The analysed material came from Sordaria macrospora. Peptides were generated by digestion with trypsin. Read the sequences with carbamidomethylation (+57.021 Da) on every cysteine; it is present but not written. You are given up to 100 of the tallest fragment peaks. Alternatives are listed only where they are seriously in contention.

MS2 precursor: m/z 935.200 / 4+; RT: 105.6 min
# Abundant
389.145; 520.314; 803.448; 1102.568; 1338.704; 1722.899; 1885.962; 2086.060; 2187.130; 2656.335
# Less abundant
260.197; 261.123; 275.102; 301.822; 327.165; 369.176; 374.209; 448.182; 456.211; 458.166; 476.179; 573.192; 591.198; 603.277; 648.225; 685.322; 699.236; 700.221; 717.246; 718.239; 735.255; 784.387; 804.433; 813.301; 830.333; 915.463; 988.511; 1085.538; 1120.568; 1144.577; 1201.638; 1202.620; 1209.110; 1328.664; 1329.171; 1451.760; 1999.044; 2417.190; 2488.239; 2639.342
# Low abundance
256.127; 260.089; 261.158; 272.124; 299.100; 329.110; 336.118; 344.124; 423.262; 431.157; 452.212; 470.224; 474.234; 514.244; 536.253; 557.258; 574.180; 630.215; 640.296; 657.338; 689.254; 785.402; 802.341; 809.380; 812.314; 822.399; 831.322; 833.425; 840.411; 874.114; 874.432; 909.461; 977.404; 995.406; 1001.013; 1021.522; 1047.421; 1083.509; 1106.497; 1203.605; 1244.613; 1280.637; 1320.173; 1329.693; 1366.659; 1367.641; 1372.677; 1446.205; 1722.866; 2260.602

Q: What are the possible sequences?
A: [Gln->pyro-Glu]-QYNSDGSLFSPAAETTSLYGDVIHVNGQPWPYLK (very strong)

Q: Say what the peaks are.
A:
| m/z | ion |
|---|---|
| 260.197 | y2 |
| 423.262 | y3 |
| 520.314 | y4 |
| 803.448 | y6 |
| 988.511 | y8 |
| 1102.568 | y9 |
| 1201.638 | y10 |
| 1338.704 | y11 |
| 1451.760 | y12 |
| 833.425 | y14++ |
| 1722.899 | y15 |
| 1885.962 | y16 |
| 1999.044 | y17 |
| 2086.060 | y18 |
| 2187.130 | y19 |
| 1144.577 | y20++ |
| 2417.190 | y21 |
| 1209.110 | y21++ |
| 2488.239 | y22 |
| 1244.613 | y22++ |
| 2656.335 | y24 |
| 1328.664 | y24++ |
| 275.102 | b2 |
| 389.145 | b3 |
| 476.179 | b4 |
| 591.198 | b5 |
| 648.225 | b6 |
| 735.255 | b7 |
| 995.406 | b9 |
| 1085.538 | y9-NH3 |
| 2639.342 | y24-NH3 |
| 1320.173 | y24-NH3++ |
| 458.166 | b4-H2O |
| 573.192 | b5-H2O |
| 574.180 | b5-NH3 |
| 630.215 | b6-H2O |
| 717.246 | b7-H2O |
| 718.239 | b7-NH3 |
| 830.333 | b8-H2O |
| 831.322 | b8-NH3 |
| 977.404 | b9-H2O |
| 448.182 | a4 |
| 256.127 | internal SPA |
| 260.089 | internal SDG |
| 261.123 | internal PY |
| 261.158 | internal LF |
| 272.124 | internal AAE |
| 327.165 | internal SPAA |
| 336.118 | internal YGD |
| 369.176 | internal PAAE |
| 374.209 | internal PYL |
| 470.224 | internal PAAET |
| 657.338 | internal PWPYL |
| 1329.171 | y24++ M+1 |

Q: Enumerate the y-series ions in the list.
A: y2, y3, y4, y6, y8, y9, y10, y11, y12, y14, y15, y16, y17, y18, y19, y20, y21, y22 and y24.

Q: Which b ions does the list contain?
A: b2, b3, b4, b5, b6, b7 and b9.

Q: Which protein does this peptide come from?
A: Bilirubin oxidase (SMACR_07604, A0A8S9A408), residues 207 to 240.